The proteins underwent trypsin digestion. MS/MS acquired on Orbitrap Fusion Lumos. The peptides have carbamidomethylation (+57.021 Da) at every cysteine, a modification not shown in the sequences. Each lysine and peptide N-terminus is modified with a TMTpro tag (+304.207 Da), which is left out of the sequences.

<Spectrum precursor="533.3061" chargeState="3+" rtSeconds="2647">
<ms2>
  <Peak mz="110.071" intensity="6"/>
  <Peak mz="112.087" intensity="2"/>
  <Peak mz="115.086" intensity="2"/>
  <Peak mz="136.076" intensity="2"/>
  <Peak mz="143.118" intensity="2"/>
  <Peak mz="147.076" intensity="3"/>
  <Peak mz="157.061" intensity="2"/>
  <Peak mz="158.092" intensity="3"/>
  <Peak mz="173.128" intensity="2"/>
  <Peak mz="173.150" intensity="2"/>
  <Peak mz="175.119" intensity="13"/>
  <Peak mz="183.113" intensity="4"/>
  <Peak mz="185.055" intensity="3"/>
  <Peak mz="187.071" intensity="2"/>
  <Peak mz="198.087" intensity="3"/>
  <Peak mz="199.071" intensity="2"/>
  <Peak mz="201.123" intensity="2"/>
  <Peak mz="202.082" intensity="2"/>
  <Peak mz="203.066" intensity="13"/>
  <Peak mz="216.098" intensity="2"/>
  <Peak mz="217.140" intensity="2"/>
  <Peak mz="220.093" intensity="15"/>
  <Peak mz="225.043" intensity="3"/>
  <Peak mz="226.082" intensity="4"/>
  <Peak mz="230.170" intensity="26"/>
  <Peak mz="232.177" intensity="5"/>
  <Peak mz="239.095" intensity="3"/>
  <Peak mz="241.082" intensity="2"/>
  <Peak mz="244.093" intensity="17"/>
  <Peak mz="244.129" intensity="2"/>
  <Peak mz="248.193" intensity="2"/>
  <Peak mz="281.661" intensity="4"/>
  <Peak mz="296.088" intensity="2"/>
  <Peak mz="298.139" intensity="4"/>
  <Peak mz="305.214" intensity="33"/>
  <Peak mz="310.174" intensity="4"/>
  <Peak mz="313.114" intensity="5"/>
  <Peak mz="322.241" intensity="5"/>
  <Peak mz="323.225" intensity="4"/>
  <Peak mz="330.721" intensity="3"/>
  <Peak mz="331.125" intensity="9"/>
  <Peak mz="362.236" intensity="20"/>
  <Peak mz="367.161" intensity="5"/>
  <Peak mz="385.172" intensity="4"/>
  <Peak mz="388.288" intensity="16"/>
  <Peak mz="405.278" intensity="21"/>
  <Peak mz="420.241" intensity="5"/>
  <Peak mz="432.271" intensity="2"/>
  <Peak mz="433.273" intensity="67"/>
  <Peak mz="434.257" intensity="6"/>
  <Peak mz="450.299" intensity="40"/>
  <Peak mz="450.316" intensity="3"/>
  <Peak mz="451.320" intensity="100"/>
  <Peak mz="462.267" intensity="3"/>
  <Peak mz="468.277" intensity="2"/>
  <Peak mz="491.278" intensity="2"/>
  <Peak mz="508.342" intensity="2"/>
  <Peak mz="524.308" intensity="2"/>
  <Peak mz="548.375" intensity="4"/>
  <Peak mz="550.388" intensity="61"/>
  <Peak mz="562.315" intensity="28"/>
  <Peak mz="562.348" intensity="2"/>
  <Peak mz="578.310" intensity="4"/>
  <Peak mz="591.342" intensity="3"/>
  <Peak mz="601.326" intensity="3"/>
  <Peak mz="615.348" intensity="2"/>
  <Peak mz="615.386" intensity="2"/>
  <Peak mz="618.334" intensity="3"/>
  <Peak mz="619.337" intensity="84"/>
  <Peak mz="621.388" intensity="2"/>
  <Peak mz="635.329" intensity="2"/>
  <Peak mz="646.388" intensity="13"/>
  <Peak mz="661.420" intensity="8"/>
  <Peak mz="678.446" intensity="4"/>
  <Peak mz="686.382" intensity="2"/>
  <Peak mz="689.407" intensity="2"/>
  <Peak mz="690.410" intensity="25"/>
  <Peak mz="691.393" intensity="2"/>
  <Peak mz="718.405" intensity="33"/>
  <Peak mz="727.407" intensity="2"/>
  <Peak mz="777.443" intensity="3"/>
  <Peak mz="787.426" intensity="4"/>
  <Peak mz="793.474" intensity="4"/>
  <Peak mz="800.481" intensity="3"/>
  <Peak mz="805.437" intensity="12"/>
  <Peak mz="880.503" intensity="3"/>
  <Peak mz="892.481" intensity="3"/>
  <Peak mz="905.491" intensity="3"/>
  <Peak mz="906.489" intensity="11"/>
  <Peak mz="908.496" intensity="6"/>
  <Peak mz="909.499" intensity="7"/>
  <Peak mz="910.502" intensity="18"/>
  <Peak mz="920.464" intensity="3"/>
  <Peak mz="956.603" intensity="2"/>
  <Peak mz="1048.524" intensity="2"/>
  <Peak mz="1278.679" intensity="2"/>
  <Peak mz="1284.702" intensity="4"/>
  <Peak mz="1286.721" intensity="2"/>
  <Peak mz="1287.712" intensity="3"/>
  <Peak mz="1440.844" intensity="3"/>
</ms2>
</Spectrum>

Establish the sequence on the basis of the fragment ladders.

From precursor m/z 533.3061 and charge 3+, the neutral mass comes to 1596.896 Da.

y series (read from the C-terminus; start 19.018, water plus a proton):
y1 451.320: +432.302 = K(+304.21)
y2 550.388: +99.068 = V
y3 678.446: +128.058 = Q
y4 793.474: +115.028 = maybe D
y5 880.503: +87.029 = S
How far from the last y ion to MH+? 717.40 = an unread stretch

The b ions, taken from the N-terminus, build up from a proton (1.007):
b1 433.273: +432.266 = Q with the terminal +304.21
b2 562.315: +129.042 = E
b3 619.337: +57.022 = G
b4 718.405: +99.068 = V
b5 805.437: +87.032 = S
b6 920.464: +115.027 = maybe D
b7 1048.524: +128.060 = Q
Subtract the last b ion from the whole peptide (MH+, less water): 531.37 = a gap consistent with K(+304.21) + V

So far the sequence reads QEGVS<115.027>QVK, with masses in place of the unread parts.

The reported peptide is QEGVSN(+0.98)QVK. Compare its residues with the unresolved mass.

Gap 115.027 -> N(+0.98) (115.027)
The peptide's calculated mass is 1596.897 Da.

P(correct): 0.99
Peak labels:
internal SN(+0.98)-H2O: 185.06
internal EG: 187.07
internal SN(+0.98): 203.07
internal N(+0.98)Q-CO: 216.10
internal N(+0.98)Q: 244.09
internal GVS: 244.13
cleaved tag: 305.21
internal SN(+0.98)Q-H2O: 313.11
internal SN(+0.98)Q: 331.13
a1: 405.28
b1: 433.27
y1: 451.32
y2: 550.39
b2: 562.32
a3: 591.34
b3-H2O: 601.33
b3: 619.34
y3-NH3: 661.42
y3: 678.45
a4: 690.41
b4: 718.41
a5: 777.44
b5-H2O: 787.43
y4: 793.47
b5: 805.44
y5: 880.50
b6: 920.46
b7: 1048.52